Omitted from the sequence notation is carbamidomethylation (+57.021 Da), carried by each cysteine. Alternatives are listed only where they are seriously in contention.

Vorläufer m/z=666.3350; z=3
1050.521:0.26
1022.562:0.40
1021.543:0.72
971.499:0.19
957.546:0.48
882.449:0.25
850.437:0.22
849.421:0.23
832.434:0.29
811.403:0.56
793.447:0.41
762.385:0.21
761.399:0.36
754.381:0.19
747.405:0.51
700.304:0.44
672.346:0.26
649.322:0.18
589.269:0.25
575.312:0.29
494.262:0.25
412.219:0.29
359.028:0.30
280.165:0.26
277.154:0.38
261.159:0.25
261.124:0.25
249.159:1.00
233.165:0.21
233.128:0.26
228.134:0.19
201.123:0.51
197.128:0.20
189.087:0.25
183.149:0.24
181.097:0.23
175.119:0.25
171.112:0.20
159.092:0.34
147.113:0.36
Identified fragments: 147.113 y1 +K; 494.262 y4 +SLM(ox); 754.381 y6 +M(ox)I; 811.403 y7 +G; 1021.543 y9 +PL; 277.154 b2 +IY; 747.405 y7-CH4SO; 957.546 y9-CH4SO; 249.159 a2; 412.219 int PTVN; 700.304 int PTVNCQ
Proposed sequence: IYPTVNCQPLGM(ox)ISLM(ox)K [good, 90%]
Modifications: oxidation on M12 and oxidation on M16
Chemical formula: C87H145N21O26S3
Share of listed intensity explained: 40%
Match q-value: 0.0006
Species: Homo sapiens
Residues the ladder does not order: I1-Y2, P3-Q8, P9-L10, M12-I13, S14-M16

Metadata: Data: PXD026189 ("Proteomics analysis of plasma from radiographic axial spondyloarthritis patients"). Sample organism: Homo sapiens. Recorded for this sample: material: depleted plasma; treatment: adalimumab; clinical group: axial spondyloarthritis, responder. The protease here was trypsin. Data acquired on Q Exactive HF.